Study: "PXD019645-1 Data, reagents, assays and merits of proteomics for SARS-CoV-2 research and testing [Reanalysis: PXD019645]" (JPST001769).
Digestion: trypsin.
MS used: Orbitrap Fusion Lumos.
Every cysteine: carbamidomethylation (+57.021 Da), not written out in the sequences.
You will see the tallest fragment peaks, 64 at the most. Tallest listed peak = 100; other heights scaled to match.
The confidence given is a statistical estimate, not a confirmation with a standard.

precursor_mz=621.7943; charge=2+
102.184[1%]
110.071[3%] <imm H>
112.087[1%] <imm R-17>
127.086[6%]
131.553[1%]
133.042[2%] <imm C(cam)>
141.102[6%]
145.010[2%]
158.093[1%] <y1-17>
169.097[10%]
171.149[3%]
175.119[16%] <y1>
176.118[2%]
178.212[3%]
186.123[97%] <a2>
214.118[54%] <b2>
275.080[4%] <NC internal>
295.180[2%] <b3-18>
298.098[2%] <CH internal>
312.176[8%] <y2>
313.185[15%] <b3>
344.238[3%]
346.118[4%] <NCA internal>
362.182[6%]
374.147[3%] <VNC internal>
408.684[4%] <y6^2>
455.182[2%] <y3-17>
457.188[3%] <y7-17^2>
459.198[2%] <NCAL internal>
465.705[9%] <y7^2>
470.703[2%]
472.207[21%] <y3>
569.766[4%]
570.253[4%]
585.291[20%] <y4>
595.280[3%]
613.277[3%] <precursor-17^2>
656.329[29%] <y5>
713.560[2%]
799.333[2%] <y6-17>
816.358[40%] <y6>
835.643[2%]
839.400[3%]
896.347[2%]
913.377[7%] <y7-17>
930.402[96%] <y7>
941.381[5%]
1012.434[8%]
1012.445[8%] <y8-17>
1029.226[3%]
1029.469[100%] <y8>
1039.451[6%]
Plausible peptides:
1. NVVNCALCHR [99%]
Modifications: only the fixed ones
Monoisotopic mass: 1241.5757 Da
Precursor error: -1.4 ppm
Bond coverage: 8 of 9
Observed mass: 1241.574 Da
Residues the ladder does not order: N1-V2